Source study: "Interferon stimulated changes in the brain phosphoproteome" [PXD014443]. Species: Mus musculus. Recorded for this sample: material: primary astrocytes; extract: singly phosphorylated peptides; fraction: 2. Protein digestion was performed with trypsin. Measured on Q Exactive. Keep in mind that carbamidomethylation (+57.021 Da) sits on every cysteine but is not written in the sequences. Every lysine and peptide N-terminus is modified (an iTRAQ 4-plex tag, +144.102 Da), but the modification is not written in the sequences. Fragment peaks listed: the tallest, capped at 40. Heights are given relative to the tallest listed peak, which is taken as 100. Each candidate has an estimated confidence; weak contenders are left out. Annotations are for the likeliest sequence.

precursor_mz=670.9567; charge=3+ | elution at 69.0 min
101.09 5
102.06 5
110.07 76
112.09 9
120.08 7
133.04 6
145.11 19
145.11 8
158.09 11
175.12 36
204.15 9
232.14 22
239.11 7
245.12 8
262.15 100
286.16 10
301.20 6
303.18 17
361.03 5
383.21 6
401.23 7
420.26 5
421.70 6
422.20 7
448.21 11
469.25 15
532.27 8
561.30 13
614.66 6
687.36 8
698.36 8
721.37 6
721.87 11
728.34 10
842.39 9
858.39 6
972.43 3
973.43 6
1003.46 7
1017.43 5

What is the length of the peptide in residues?
15 residues in total.

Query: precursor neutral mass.
Result 2009.848 Da; calc: (m/z − 1.00728) × 3.

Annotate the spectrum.
- 102.06: imm E
- 110.07: imm H
- 112.09: imm R-NH3
- 120.08: imm F
- 133.04: imm C(cam)
- 145.11: cleaved tag
- 158.09: y1-NH3+
- 175.12: y1+
- 245.12: y2-NH3+
- 262.15: y2+
- 383.21: b2+
- 421.70: b6-H3PO4++
- 448.21: y4+
- 561.30: y5+
- 698.36: y6+
- 728.34: b5-H3PO4+
- 842.39: b6-H3PO4+
- 858.39: y7+
- 972.43: y8+

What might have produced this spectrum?
THS[Phospho]FENVNCHLADSR [90%]; or T[Phospho]HSFENVNCHLADSR [5%]
The peaks do not settle the modification site.

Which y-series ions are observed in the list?
y1, y2, y4, y5, y6, y7 and y8.

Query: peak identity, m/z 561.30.
The ion y5+ gives the peak at m/z 561.30; it corresponds to the last 5 residues (LADSR), charge 1+.

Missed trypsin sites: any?
None.

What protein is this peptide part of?
DENN domain-containing protein 4C (Dennd4c, A6H8H2), residues 1094 to 1108.